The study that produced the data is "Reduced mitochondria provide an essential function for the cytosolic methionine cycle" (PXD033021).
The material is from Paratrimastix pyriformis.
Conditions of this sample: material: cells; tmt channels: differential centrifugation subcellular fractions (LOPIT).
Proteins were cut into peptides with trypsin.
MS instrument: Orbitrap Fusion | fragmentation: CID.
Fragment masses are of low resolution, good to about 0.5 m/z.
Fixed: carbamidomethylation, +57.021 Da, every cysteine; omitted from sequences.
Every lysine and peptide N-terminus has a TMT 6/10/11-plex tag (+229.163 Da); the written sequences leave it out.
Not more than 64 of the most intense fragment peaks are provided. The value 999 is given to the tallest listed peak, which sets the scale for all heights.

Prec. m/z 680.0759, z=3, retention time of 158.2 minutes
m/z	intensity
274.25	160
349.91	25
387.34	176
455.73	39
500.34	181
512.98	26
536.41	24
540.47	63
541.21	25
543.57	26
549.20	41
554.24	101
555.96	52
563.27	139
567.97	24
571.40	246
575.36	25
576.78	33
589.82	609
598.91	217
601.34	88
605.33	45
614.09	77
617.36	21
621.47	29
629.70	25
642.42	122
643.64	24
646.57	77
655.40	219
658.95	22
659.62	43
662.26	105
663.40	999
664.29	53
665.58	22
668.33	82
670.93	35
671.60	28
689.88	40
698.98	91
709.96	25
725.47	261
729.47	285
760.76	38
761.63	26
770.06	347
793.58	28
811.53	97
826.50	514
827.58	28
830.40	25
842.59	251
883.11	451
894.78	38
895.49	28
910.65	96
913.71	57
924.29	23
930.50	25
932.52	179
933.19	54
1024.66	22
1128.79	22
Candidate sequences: {"EEIPIVNTALSAAILVR": "99%"}
Calculated monoisotopic mass: 2037.2037 Da; Bonds covered: 14 of 16; Species: Paratrimastix pyriformis; Order not fixed by the main ion series: E1-I3
Fragment ions:
b9-H2O^2	589.82
b14^2	826.50
b15^2	883.11
b13^2	770.06
y7	729.47
b12-H2O^2	725.47
y8	842.59
y5	571.40
b10^2	655.40
b9^2	598.91
y4	500.34
b16^2	932.52
y3	387.34
y2	274.25
b8^2	563.27
y6	642.42
b5	811.53
b6	910.65
b11^2	698.98
b3	601.34
y9	913.71
y13^2	670.93
b5-H2O	793.58
b7	1024.66
y11	1128.79